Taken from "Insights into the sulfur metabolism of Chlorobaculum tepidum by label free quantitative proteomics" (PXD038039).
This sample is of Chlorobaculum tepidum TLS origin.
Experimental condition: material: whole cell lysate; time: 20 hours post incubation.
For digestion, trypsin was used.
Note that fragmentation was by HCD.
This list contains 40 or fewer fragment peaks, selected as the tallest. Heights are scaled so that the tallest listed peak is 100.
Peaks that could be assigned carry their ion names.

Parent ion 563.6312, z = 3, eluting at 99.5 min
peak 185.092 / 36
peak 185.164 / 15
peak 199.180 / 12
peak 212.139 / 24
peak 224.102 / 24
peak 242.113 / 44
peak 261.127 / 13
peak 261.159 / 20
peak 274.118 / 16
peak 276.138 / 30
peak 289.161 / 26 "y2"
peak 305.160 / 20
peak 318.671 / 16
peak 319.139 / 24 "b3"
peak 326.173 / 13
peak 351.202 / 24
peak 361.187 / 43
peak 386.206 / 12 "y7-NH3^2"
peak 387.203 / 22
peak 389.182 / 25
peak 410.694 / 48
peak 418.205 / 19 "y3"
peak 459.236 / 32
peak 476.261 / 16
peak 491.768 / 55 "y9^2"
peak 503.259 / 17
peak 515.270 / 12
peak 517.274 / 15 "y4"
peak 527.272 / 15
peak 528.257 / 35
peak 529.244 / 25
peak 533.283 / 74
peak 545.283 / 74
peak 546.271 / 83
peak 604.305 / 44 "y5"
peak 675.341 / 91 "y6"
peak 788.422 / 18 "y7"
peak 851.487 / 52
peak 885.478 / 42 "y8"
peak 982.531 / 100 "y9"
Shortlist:
1) GNFIM(ox)KPPLASVENR (99%)
Precursor error: +0.1 ppm
Bond coverage: 9 of 14
Neutral mass: 1687.872 Da